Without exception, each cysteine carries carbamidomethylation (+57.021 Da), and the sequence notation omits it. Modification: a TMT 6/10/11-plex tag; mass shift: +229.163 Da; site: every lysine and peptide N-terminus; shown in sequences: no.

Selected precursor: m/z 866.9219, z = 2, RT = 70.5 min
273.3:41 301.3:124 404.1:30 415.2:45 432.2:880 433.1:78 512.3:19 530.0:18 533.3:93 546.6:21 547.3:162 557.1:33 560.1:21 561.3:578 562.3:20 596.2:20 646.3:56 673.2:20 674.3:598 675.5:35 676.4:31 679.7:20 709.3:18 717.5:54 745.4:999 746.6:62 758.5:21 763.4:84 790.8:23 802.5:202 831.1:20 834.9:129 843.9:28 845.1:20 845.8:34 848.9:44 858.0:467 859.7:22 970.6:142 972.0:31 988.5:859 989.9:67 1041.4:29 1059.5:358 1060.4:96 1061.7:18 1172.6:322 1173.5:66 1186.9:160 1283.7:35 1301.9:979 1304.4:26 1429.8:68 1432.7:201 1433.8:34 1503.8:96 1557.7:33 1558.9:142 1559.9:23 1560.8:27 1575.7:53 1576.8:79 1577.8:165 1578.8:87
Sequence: AMEIAPQSEDGAER, probability 0.99
PTMs: only the fixed ones
Explained intensity: 82%
Cleavages seen: 8 of 13
Source protein: Dynein heavy chain 17 (PAPYR_7802, A0ABQ8UEL3)
Protein's organism: Paratrimastix pyriformis
Peak labels:
273.3 41 a1
301.3 124 b1
404.1 30 a2
415.2 45 unassigned
432.2 880 y4 or b2
433.1 78 unassigned
512.3 19 unassigned
530.0 18 unassigned
533.3 93 a3
546.6 21 unassigned
547.3 162 y5
557.1 33 unassigned
560.1 21 unassigned
561.3 578 b3
562.3 20 b3 isotope
596.2 20 unassigned
646.3 56 a4
673.2 20 unassigned
674.3 598 b4
675.5 35 b4 isotope
676.4 31 unassigned
679.7 20 unassigned
709.3 18 unassigned
717.5 54 a5
745.4 999 b5
746.6 62 unassigned
758.5 21 unassigned
763.4 84 y7
790.8 23 unassigned
802.5 202 unassigned
831.1 20 unassigned
834.9 129 unassigned
843.9 28 unassigned
845.1 20 unassigned
845.8 34 unassigned
848.9 44 unassigned
858.0 467 precursor-H2O++
859.7 22 unassigned
970.6 142 b7
972.0 31 unassigned
988.5 859 y9
989.9 67 unassigned
1041.4 29 y10-H2O
1059.5 358 y10
1060.4 96 y10 isotope
1061.7 18 unassigned
1172.6 322 y11
1173.5 66 y11 isotope
1186.9 160 b9
1283.7 35 unassigned
1301.9 979 y12 or b10
1304.4 26 unassigned
1429.8 68 b12
1432.7 201 y13
1433.8 34 y13 isotope
1503.8 96 unassigned
1557.7 33 unassigned
1558.9 142 b13
1559.9 23 b13 isotope
1560.8 27 unassigned
1575.7 53 unassigned
1576.8 79 unassigned
1577.8 165 unassigned
1578.8 87 unassigned

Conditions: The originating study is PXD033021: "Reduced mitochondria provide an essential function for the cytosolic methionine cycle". The sample originates from Paratrimastix pyriformis. Sample details: material: cells; tmt channels: differential centrifugation subcellular fractions (LOPIT). Digestion was done with trypsin. Spectra were acquired by CID fragmentation; the instrument was Orbitrap Fusion. Fragment m/z values are accurate only to about 0.5.